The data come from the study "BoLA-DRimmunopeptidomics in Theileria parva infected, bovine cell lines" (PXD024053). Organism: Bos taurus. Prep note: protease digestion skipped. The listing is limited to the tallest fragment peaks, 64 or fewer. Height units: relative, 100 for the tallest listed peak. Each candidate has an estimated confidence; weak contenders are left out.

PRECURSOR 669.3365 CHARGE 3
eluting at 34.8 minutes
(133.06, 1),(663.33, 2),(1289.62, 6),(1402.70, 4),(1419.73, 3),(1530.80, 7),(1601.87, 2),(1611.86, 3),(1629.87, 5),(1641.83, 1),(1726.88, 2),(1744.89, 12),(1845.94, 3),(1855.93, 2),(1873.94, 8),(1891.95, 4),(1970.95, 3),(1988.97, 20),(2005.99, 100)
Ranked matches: {"EQERFIRQSDLKVDEN": "90%"}
Modifications: none | Formula: C84H136N26O31 | Explained intensity: 84% | Cleavages seen: 6 of 15 | Protein's organism: Bos taurus | Observed mass: 2004.988 Da | Stretches of unproven order: E1-D10
Ions assigned:
| m/z | ion |
|---|---|
| 2005.99 | parent |
| 1744.89 | b14 |
| 1873.94 | b15 |
| 1530.80 | b12 |
| 1289.62 | b10 |
| 1629.87 | b13 |
| 1402.70 | b11 |
| 1611.86 | b13-H2O |
| 1845.94 | a15 |
| 1726.88 | b14-H2O |
| 1855.93 | b15-H2O |
| 1601.87 | a13 |
| 663.33 | parent-H2O^3+ |
| 133.06 | y1 |